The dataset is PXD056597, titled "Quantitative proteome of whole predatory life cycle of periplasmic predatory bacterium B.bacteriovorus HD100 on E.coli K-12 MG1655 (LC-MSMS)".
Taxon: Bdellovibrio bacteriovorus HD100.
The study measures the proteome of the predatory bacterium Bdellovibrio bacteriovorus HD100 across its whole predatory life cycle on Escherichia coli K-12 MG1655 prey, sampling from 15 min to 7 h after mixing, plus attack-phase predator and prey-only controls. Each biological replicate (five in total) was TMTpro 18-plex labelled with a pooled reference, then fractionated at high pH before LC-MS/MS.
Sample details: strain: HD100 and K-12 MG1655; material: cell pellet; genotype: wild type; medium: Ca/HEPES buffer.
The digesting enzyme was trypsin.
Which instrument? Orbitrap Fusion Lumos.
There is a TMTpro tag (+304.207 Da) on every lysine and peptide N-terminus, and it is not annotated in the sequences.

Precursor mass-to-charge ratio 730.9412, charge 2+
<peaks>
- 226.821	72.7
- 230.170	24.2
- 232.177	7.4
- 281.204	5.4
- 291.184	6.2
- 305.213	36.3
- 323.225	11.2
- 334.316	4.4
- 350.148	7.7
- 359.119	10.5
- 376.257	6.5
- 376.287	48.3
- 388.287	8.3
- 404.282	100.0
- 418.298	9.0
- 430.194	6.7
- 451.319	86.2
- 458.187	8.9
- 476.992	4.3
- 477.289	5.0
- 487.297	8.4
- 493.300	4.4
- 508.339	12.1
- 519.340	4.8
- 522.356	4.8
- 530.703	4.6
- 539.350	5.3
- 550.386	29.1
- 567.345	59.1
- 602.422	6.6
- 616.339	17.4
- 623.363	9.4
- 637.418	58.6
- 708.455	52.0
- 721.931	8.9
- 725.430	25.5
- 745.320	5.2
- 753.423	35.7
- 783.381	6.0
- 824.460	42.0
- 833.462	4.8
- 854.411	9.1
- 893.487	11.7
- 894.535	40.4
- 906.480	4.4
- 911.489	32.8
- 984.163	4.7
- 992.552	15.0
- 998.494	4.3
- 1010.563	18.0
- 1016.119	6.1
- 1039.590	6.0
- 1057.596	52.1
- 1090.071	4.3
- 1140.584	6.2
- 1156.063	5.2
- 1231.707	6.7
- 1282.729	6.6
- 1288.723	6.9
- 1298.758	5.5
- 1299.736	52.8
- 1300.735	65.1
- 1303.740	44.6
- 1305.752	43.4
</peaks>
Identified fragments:
whole tag 305.213
YW internal 350.148
a1 376.287
b1 404.282
y1 451.319
a2 539.350
y2 550.386
b2 567.345
y3 637.418
y4 708.455
p-H2O++ 721.931
a3 725.430
b3 753.423
b4 824.460
b5-H2O 893.487
y5 894.535
b5 911.489
b6-H2O 992.552
b6 1010.563
y6-H2O 1039.590
y6 1057.596
Match: VYWASVK
Confidence: 0.99
Chemical formula: C58[13C]14H111N11[15N]4O16
Calculated monoisotopic mass: 1459.8684 Da
Precursor mass error: -0.4 ppm
Explained intensity: 58%
Cleavages seen: 6 of 6
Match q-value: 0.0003
Residues whose order the peaks leave open: none